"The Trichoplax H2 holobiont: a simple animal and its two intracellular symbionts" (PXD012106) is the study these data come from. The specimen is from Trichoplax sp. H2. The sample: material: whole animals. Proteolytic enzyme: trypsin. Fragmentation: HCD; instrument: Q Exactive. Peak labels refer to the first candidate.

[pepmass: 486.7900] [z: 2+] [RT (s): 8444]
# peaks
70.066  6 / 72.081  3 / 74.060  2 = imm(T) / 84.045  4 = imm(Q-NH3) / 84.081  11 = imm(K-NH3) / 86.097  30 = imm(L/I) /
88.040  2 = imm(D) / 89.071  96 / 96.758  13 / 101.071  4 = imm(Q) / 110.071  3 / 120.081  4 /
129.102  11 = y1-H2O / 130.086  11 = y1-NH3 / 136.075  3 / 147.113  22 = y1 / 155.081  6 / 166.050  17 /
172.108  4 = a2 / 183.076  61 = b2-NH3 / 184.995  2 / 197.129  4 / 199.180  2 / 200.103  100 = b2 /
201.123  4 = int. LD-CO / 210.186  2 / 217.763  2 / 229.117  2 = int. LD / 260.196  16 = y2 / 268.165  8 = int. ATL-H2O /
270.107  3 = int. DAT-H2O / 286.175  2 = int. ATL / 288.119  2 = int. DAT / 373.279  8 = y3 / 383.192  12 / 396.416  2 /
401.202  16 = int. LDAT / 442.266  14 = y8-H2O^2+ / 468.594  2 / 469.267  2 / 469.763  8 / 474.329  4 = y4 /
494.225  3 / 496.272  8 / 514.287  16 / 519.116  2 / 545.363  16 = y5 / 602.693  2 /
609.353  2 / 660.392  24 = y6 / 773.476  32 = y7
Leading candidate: AQLDATLIK
Confidence: confident, 99%
Mods: none; Chemical formula: C43H77N11O14; Theoretical neutral mass: 971.5651 Da; Intensity explained: 65%; Bonds covered: 7 of 8; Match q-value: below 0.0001; Precursor neutral mass: 971.565 Da